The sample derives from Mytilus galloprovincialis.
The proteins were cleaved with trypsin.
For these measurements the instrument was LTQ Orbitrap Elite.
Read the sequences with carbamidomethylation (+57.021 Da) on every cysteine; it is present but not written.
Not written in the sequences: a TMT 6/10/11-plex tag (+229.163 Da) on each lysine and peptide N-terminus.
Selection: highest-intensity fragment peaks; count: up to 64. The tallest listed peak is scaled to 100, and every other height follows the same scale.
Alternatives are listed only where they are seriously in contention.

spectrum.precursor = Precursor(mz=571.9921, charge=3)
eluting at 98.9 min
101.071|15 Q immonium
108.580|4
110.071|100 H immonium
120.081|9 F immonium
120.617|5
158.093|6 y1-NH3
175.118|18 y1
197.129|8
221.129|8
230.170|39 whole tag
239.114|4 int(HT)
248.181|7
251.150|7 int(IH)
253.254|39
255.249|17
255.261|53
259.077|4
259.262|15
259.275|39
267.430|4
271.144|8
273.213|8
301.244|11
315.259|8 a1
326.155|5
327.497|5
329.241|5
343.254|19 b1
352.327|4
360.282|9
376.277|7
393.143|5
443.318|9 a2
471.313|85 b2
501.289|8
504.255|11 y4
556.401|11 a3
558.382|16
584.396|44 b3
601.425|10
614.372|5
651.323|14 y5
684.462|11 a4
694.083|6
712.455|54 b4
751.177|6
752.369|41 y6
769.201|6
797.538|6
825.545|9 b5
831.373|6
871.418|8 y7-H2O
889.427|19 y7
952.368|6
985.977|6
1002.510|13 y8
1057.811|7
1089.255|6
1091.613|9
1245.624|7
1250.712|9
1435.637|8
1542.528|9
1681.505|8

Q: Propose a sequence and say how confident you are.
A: LQLQIHTFNQSR
P(correct): 99%

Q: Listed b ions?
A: b1, b2, b3, b4 and b5.

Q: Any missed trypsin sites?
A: The peptide contains none.

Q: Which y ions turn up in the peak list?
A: y1, y4, y5, y6, y7 and y8.